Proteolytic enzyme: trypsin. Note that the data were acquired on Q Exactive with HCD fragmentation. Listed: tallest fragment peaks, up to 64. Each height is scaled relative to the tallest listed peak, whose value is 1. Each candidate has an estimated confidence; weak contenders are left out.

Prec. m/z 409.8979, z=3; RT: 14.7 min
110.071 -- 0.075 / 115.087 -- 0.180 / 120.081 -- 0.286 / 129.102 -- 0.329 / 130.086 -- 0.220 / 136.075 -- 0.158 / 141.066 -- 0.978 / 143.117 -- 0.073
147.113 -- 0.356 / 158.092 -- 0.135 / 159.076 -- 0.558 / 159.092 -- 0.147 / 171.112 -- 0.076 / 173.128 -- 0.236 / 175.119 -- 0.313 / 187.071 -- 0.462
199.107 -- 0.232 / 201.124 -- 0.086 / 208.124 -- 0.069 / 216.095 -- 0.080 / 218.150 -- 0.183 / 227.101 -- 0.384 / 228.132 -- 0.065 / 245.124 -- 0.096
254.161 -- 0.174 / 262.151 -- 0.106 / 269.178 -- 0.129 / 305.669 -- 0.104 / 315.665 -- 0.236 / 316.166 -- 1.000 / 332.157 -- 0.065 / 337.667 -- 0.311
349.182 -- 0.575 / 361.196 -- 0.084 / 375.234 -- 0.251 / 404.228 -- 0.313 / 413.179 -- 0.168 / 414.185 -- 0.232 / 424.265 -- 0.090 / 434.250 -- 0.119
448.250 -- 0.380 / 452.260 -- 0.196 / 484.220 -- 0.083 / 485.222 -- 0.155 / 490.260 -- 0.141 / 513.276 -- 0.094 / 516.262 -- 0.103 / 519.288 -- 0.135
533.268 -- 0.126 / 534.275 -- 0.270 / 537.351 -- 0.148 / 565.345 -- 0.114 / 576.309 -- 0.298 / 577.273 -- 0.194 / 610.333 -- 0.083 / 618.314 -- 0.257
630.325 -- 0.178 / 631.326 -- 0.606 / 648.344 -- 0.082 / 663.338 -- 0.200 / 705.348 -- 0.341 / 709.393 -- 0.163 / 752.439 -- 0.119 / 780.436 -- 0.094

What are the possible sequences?
PRPTLSGAVSSR
Estimated probability: 0.99

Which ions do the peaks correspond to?
ion	m/z
y1-NH3	158.092
y1	175.119
int(SGA)	216.095
int(GAV)	228.132
y2-NH3	245.124
b2	254.161
y2	262.151
y3-NH3	332.157
y3	349.182
a4	424.265
b4-H2O	434.250
y4	448.250
b4	452.260
y5	519.288
a5	537.351
b5	565.345
y6	576.309
y7	663.338
b7	709.393
a8	752.439
b8	780.436